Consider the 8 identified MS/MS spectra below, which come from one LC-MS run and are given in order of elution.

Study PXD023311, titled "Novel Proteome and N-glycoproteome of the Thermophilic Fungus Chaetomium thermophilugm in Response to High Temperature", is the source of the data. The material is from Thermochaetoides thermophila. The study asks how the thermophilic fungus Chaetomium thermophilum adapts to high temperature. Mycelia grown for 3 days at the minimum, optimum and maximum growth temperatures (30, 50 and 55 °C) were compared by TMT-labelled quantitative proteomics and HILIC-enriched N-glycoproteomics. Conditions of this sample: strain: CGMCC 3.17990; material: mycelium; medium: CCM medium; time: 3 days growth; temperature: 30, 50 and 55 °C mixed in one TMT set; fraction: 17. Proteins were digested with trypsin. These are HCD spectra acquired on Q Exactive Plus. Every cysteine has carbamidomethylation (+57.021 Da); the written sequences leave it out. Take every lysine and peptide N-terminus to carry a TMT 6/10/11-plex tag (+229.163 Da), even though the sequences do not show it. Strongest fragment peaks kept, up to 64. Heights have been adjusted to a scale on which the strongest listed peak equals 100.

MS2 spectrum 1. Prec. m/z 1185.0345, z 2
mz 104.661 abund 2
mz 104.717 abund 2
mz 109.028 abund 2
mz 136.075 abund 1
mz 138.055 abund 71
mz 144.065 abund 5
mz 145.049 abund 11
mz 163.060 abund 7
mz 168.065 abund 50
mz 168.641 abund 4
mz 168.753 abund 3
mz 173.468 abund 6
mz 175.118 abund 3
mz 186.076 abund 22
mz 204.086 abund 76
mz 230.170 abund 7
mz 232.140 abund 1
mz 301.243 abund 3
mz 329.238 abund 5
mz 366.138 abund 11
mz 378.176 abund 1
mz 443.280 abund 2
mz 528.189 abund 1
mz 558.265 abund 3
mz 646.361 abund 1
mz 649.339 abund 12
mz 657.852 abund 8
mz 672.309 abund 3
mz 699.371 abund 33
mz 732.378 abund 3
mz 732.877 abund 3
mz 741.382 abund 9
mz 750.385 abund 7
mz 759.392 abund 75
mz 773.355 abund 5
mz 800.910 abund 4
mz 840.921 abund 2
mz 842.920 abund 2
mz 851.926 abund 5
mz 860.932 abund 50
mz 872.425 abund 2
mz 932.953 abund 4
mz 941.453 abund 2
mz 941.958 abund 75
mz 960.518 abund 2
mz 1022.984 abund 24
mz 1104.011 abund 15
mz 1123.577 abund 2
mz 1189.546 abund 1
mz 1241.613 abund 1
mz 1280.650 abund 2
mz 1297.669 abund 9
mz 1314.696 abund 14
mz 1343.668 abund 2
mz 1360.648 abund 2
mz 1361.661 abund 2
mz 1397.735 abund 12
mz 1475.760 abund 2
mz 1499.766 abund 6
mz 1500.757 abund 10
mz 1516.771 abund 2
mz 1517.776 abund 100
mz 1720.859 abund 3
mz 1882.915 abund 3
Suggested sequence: VN[Glycan:HexNAc2Hex4]VTNYYGR
How sure: high
Taxon: Chaetomium thermophilum | Residues whose order the peaks leave open: none
Peak identities: Y1 = 1517.776; ox HexNAc = 204.086; Y1(2+) = 759.392; Y3(2+) = 941.958; ox HexNAc fragment = 138.055; ox HexNAc-2H2O = 168.065; Y2(2+) = 860.932; Y4(2+) = 1022.984; ox HexNAc-H2O = 186.076; Y5(2+) = 1104.011; Y0 = 1314.696; ox HexHexNAc = 366.138; Y0(2+) = 657.852; tag ion = 230.170; ox HexNAc fragment = 144.065; y6 = 773.355; b1 = 329.238; a1 = 301.243; Y3 = 1882.915; Y2 = 1720.859; y4 = 558.265; y1 = 175.118; y5 = 672.309; y7 = 872.425; b2 = 443.280; ox Hex2HexNAc = 528.189; y3-17 = 378.176; y2 = 232.140; imm(Y) = 136.075

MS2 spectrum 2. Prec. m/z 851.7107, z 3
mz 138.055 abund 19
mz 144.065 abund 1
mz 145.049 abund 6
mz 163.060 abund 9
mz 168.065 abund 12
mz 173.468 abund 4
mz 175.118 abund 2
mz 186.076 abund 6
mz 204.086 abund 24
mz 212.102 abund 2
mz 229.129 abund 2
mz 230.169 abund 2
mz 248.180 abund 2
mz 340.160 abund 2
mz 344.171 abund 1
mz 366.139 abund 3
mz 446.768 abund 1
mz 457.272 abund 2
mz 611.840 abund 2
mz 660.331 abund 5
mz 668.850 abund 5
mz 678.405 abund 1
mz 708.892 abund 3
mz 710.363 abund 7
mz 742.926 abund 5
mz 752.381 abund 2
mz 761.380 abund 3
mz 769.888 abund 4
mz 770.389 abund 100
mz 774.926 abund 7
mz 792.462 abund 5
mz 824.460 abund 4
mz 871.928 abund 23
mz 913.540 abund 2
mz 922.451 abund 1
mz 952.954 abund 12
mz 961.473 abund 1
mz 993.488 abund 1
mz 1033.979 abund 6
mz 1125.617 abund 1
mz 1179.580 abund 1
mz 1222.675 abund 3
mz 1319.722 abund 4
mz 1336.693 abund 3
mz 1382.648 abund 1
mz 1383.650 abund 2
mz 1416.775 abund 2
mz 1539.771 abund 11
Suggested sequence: N[Glycan:HexNAc2Hex5]ASNAAFAWR
How sure: high
Taxon: Chaetomium thermophilum | Residues whose order the peaks leave open: S3-W9
Peak identities: Y1(2+) = 770.389; ox HexNAc = 204.086; Y2(2+) = 871.928; ox HexNAc fragment = 138.055; Y3(2+) = 952.954; ox HexNAc-2H2O = 168.065; Y1 = 1539.771; ox HexNAc-H2O = 186.076; Y4(2+) = 1033.979; Y0(2+) = 668.850; ox HexHexNAc = 366.139; Y0 = 1336.693; y1 = 175.118; tag ion = 230.169; y8 = 922.451; y9 = 993.488; ox HexNAc fragment = 144.065; y2-17 = 344.171

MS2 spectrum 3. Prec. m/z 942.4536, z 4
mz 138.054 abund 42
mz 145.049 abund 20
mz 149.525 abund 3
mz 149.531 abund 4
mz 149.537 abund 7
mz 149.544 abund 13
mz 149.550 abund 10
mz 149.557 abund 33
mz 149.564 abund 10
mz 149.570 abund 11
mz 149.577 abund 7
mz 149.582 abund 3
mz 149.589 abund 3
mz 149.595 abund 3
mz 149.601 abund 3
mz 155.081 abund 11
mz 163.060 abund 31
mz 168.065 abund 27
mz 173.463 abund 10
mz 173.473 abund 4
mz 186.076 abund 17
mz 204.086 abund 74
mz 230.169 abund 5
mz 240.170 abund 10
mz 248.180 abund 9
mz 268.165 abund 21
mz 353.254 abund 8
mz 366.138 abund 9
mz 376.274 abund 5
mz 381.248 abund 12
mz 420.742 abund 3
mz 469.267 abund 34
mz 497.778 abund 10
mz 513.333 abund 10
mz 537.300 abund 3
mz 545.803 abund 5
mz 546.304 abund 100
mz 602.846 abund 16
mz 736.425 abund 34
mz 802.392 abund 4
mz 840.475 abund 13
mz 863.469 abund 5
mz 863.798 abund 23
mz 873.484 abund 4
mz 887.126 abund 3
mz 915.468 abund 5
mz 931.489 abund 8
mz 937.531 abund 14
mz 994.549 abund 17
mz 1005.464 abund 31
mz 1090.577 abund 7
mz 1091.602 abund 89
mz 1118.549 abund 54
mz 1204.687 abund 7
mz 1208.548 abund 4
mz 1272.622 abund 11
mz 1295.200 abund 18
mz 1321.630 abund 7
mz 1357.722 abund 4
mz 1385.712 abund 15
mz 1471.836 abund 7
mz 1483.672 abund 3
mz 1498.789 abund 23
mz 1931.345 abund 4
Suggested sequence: GN[Glycan:HexNAc2Hex6]QSGEIPGILPGPPTEHK as its M+2 isotope
How sure: high
Taxon: Chaetomium thermophilum | Residues whose order the peaks leave open: G1-E6, P8-I10, P15-E17
Peak identities: y8(2+) = 546.304; y8 = 1091.602; ox HexNAc = 204.086; ox HexNAc fragment = 138.054; y6(2+) = 469.267; y12(2+) = 736.425; ox HexNAc-2H2O = 168.065; Y1(3+) = 863.798; IPG internal = 268.165; Y1(2+) = 1295.200; y7 = 994.549; ox HexNAc-H2O = 186.076; y9(2+) = 602.846; y6 = 937.531; y5 = 840.475; IPGI internal = 381.248; PG internal = 155.081; y7(2+) = 497.778; y2 = 513.333; ox HexHexNAc = 366.138; Y2(3+) = 931.489; y9 = 1204.687; y12 = 1471.836; y1 = 376.274; tag ion = 230.169; b7 = 915.468; b6 = 802.392; y5(2+) = 420.742; y8-18(2+) = 537.300

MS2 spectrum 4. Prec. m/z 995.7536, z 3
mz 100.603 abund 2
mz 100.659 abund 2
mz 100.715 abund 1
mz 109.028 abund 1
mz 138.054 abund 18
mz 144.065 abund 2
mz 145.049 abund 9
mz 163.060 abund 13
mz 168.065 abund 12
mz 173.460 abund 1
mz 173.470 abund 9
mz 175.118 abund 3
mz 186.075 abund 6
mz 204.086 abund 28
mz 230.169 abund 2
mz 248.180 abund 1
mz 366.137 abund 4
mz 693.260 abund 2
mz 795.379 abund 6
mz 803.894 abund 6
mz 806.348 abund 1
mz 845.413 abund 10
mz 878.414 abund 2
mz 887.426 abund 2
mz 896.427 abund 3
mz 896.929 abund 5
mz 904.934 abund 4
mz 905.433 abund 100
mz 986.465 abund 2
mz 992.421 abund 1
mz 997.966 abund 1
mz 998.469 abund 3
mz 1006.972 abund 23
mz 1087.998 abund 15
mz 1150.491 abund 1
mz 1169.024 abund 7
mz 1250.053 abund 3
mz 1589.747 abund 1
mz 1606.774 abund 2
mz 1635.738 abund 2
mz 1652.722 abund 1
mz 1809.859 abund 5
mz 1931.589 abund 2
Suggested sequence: LN[Glycan:HexNAc2Hex6]GTWLCENDR
How sure: high
Taxon: Chaetomium thermophilum | Residues whose order the peaks leave open: L1-N2, G3-T4, C7-D10
Peak identities: Y1(2+) = 905.433; ox HexNAc = 204.086; Y2(2+) = 1006.972; ox HexNAc fragment = 138.054; Y3(2+) = 1087.998; ox HexNAc-2H2O = 168.065; Y4(2+) = 1169.024; Y0(2+) = 803.894; ox HexNAc-H2O = 186.075; Y1 = 1809.859; ox HexHexNAc = 366.137; Y5(2+) = 1250.053; y1 = 175.118; tag ion = 230.169; y5 = 693.260; Y0 = 1606.774; ox HexNAc fragment = 144.065; y7 = 992.421; y9 = 1150.491; y6 = 806.348

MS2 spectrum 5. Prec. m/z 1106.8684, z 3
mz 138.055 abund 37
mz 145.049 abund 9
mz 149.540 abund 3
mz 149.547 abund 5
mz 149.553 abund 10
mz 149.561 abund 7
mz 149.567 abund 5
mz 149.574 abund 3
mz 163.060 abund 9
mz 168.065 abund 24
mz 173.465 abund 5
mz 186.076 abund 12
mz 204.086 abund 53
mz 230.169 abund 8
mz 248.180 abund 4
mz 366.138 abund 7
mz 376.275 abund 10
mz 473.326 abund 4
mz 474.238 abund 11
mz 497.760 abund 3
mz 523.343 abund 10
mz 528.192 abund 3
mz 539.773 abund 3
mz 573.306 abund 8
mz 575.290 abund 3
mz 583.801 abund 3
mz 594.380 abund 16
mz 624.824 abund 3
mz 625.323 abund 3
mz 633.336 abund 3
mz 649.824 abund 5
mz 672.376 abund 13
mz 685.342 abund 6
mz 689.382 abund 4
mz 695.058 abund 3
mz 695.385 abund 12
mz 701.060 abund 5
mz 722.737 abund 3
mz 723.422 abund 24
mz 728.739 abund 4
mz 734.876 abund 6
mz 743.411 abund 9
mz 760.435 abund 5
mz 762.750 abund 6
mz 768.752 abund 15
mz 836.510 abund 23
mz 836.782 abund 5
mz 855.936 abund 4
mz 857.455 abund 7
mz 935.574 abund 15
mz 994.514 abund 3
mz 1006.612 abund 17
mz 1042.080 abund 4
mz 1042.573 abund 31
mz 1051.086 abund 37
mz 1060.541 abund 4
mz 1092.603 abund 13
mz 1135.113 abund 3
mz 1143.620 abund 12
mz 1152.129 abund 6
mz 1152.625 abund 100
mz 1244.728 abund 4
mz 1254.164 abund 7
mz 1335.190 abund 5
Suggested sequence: EDVVAN[Glycan:HexNAc2Hex5]HTAVIEAFK as its M+1 isotope
How sure: high
Taxon: Chaetomium thermophilum | Residues whose order the peaks leave open: E1-D2
Peak identities: Y1(2+) = 1152.625; ox HexNAc = 204.086; Y0(2+) = 1051.086; ox HexNAc fragment = 138.055; ox HexNAc-2H2O = 168.065; y4 = 723.422; y5 = 836.510; y7 = 1006.612; y3 = 594.380; Y1(3+) = 768.752; y6 = 935.574; b4 = 672.376; ox HexNAc-H2O = 186.076; b2 = 474.238; y1 = 376.275; y2 = 523.343; b5 = 743.411; b3 = 573.306; tag ion = 230.169; ox HexHexNAc = 366.138; Y2(2+) = 1254.164; b6 = 857.455; Y3(2+) = 1335.190; Y0(3+) = 701.060; b8-17(2+) = 539.773; b9-17(2+) = 575.290; b10-17(2+) iso1 = 625.323; b7 = 994.514; b7(2+) = 497.760; b10(2+) = 633.336; b9(2+) = 583.801; ox Hex2HexNAc = 528.192; b10-17(2+) = 624.824

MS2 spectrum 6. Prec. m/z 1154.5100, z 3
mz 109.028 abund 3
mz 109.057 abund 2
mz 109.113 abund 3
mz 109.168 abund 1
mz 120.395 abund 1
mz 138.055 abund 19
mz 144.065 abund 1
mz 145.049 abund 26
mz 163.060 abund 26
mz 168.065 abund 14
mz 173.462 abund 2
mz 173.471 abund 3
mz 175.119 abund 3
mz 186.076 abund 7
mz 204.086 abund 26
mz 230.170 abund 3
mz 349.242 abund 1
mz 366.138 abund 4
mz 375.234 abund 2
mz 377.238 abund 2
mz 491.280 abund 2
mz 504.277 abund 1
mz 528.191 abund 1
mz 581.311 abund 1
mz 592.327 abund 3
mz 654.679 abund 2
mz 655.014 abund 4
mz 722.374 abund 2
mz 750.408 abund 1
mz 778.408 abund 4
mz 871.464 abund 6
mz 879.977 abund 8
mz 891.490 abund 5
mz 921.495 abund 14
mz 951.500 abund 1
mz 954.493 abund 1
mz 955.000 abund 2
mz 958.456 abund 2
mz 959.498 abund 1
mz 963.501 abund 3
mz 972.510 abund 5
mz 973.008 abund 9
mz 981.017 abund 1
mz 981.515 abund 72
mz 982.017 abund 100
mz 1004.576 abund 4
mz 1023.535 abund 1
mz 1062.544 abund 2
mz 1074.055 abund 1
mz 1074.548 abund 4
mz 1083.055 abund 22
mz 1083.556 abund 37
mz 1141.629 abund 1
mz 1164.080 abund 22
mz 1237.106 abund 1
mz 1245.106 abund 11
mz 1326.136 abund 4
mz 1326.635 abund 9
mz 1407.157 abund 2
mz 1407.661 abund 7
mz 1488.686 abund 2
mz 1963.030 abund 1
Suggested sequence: FNTWLLHN[Glycan:HexNAc2Hex8]ETVR
How sure: high
Taxon: Chaetomium thermophilum | Residues whose order the peaks leave open: T10-V11
Peak identities: Y1(2+) iso1 = 982.017; Y1(2+) = 981.515; Y2(2+) iso1 = 1083.556; ox HexNAc = 204.086; Y2(2+) = 1083.055; Y3(2+) = 1164.080; ox HexNAc fragment = 138.055; ox HexNAc-2H2O = 168.065; Y4(2+) = 1245.106; Y5(2+) iso1 = 1326.635; Y0(2+) = 879.977; ox HexNAc-H2O = 186.076; b5 = 891.490; b4 = 778.408; b6 = 1004.576; Y1(3+) iso1 = 655.014; ox HexHexNAc = 366.138; Y5(2+) = 1326.136; tag ion = 230.170; b3 = 592.327; y1 = 175.119; Y1(3+) = 654.679; b1 = 377.238; b2 = 491.280; Y2(3+) = 722.374; y3 = 375.234; b7 = 1141.629; ox Hex2HexNAc = 528.191; a1 = 349.242; a4 = 750.408; ox HexNAc fragment = 144.065; y4 = 504.277

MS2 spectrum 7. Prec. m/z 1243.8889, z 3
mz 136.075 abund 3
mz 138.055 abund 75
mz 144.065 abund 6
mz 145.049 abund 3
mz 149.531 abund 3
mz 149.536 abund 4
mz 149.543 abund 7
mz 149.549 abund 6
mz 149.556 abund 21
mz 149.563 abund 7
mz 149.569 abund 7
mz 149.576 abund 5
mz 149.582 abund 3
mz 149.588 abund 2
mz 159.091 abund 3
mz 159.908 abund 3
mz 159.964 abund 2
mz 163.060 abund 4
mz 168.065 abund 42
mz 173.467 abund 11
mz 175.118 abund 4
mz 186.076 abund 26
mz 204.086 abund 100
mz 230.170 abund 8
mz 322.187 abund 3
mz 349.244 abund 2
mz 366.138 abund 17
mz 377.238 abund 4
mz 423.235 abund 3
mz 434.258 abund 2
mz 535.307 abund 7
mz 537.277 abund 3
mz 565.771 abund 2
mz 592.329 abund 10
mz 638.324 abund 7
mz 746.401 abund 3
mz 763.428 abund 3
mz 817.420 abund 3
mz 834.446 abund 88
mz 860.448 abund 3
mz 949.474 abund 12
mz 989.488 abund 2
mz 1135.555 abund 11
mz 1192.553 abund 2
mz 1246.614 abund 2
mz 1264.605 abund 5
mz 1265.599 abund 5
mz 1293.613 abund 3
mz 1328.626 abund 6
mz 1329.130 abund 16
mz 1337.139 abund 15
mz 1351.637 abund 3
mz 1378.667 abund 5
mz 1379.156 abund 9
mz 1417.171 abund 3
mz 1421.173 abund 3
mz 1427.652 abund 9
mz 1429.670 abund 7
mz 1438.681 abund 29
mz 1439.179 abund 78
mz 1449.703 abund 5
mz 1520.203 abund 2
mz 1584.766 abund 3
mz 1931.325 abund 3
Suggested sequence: FGTGPGN[Glycan:HexNAc2Hex4]ETGVYEWDPVTNTFR as its M+2 isotope
How sure: high
Taxon: Chaetomium thermophilum | Residues whose order the peaks leave open: P5-G6, T9-V11, P16-V17
Peak identities: ox HexNAc = 204.086; y7 = 834.446; Y1(2+) iso1 = 1439.179; ox HexNAc fragment = 138.055; ox HexNAc-2H2O = 168.065; Y1(2+) = 1438.681; ox HexNAc-H2O = 186.076; ox HexHexNAc = 366.138; Y0(2+) = 1337.139; y8 = 949.474; y9 = 1135.555; b4 = 592.329; y11 = 1427.652; tag ion = 230.170; b3 = 535.307; y5 = 638.324; ox HexNAc fragment = 144.065; y10 iso1 = 1265.599; y10 = 1264.605; b1 = 377.238; y1 = 175.118; imm(W) = 159.091; y4 = 537.277; b6 = 746.401; y7-17 = 817.420; y3 = 423.235; imm(Y) = 136.075; y2 = 322.187; b7 = 860.448; b8 = 989.488; a1 = 349.244; b2 = 434.258; b11 = 1246.614

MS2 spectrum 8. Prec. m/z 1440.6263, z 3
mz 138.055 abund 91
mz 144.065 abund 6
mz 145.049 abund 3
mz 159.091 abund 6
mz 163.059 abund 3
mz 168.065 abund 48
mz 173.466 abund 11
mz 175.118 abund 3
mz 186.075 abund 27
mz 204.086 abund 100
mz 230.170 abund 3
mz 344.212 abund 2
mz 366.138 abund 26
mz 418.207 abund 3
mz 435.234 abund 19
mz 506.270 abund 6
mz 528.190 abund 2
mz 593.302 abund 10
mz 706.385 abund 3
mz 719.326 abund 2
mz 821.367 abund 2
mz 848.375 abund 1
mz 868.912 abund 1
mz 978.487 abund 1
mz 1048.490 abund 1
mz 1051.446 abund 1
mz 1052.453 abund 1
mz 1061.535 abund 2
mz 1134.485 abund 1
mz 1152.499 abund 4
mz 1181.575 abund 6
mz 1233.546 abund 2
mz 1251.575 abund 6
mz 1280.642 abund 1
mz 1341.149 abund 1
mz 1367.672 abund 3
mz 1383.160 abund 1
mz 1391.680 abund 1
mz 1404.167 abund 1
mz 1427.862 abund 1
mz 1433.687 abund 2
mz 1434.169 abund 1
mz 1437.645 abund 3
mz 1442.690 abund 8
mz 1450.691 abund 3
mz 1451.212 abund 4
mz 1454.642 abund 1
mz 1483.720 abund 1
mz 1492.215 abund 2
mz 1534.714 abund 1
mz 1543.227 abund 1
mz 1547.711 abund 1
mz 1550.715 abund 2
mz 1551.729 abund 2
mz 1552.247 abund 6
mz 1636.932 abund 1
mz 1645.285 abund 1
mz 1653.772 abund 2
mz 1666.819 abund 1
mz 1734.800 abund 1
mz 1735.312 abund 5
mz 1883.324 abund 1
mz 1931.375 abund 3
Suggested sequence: NNCTETVWLWSVGTNISAPYR, glycosylated (about 1623 Da of glycan, composition uncertain)
How sure: high
Peak identities: ox HexNAc = 204.086; ox HexNAc fragment = 138.055; ox HexNAc-2H2O = 168.065; ox HexNAc-H2O = 186.075; ox HexHexNAc = 366.138; y3 = 435.234; y5 = 593.302; ox HexNAc fragment = 144.065; y4 = 506.270; Y2(2+) = 1552.247; imm(W) = 159.091; Y1(2+) = 1450.691; y1 = 175.118; y3-17 = 418.207; y6 = 706.385; tag ion = 230.170; ox Hex2HexNAc = 528.190; b1 = 344.212; b4 = 719.326; b7 = 1048.490; b5 = 848.375